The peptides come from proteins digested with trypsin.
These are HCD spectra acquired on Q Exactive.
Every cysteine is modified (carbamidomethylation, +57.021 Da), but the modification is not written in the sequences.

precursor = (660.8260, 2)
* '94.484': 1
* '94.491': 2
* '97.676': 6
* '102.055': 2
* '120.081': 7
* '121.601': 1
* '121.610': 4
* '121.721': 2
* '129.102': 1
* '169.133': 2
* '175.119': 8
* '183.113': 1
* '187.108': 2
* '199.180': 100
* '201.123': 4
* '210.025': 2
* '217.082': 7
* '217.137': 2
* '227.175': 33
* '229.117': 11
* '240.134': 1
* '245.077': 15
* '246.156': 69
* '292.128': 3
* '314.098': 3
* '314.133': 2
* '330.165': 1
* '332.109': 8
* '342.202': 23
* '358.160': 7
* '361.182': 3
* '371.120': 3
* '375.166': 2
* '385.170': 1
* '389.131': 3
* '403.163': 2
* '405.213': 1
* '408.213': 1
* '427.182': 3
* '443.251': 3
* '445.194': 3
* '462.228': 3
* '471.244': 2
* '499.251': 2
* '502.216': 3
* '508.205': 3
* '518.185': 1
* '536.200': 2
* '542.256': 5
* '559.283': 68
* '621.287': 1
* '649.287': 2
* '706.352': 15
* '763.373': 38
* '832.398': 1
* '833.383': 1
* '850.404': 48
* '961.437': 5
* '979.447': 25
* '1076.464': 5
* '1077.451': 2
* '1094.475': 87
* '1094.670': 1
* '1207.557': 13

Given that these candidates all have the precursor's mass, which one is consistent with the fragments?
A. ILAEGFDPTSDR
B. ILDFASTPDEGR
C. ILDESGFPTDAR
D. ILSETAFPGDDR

C. How many b and y ions match? 4 for A, 7 for B, 14 for C and 5 for D.

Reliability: firm
Explained peaks: imm. E at 102.055, imm. F at 120.081, y1+ at 175.119, a2+ at 199.180, internal LD-CO at 201.123, internal ES at 217.082, b2+ at 227.175, internal LD at 229.117, internal DE at 245.077, y2+ at 246.156, internal SGF at 292.128, internal DES-H2O at 314.098, internal PTD at 314.133, internal DES at 332.109, b3+ at 342.202, internal LDE at 358.160, y3+ at 361.182, internal PTDA at 385.170, internal DESG at 389.131, a4+ at 443.251, internal LDES at 445.194, y4+ at 462.228, b4+ at 471.244, y5-NH3+ at 542.256, y5+ at 559.283, y6+ at 706.352, y7+ at 763.373, y8-H2O+ at 832.398, y8-NH3+ at 833.383, y8+ at 850.404, y9-H2O+ at 961.437, y9+ at 979.447, y10-H2O+ at 1076.464, y10-NH3+ at 1077.451, y10+ at 1094.475, y11+ at 1207.557